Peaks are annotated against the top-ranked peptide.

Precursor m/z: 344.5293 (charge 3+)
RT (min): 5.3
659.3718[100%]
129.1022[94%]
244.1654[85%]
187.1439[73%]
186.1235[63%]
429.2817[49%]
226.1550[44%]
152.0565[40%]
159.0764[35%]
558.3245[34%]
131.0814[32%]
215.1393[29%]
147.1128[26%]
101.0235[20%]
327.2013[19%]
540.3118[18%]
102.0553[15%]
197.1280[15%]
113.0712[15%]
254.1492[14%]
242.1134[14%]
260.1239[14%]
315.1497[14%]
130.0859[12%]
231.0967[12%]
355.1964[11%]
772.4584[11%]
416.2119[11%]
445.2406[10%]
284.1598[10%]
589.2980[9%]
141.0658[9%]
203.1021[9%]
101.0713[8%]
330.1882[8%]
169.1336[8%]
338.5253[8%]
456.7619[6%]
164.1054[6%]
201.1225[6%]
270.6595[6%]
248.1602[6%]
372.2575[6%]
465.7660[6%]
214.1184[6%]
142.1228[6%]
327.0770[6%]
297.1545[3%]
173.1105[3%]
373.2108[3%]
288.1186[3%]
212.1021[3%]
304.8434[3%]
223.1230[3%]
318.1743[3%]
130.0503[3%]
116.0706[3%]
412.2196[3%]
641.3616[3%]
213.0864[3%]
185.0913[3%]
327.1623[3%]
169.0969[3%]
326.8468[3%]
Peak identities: 102.0553: immonium E, 129.1022: y1-H2O+, 130.0859: y1-NH3+, 131.0814: a2+, 141.0658: b2-H2O+, 147.1128: y1+, 159.0764: b2+, 186.1235: internal-GK, 187.1439: internal-TI-CO, 197.1280: internal-TI-H2O, 203.1021: internal-TE-CO, 213.0864: internal-TE-H2O, 215.1393: internal-TI, 226.1550: y2-H2O+, 231.0967: internal-TE, 242.1134: b3-H2O+, 244.1654: y2+, 260.1239: b3+, 270.6595: y5-H2O++, 288.1186: internal-TEG, 330.1882: y6++, 338.5253: p-H2O+++, 355.1964: b4-H2O+, 372.2575: y3+, 373.2108: b4+, 412.2196: internal-EGKP, 416.2119: internal-TEGK, 429.2817: y4+, 456.7619: y9-H2O++, 465.7660: y9++, 540.3118: y5-H2O+, 558.3245: y5+, 641.3616: y6-H2O+, 659.3718: y6+, 772.4584: y7+
Top candidate: TGTITEGKPK, firm, 99%
Chemical formula: C44H78N12O16
Theoretical neutral mass: 1030.5659 Da
Precursor mass error: +0.2 ppm
Protein's organism: Clostridioides difficile

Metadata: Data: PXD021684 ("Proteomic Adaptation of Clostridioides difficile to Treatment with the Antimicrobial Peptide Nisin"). Organism: Clostridioides difficile 630. The sample: strain: 630Δerm; genotype: wild type; material: cells; medium: brain heart infusion; treatment: none (control, before nisin); time: 0 min; extract: membrane fraction; method: Q Exactive, top10 DDA. Protease used: trypsin. Fragmentation = HCD.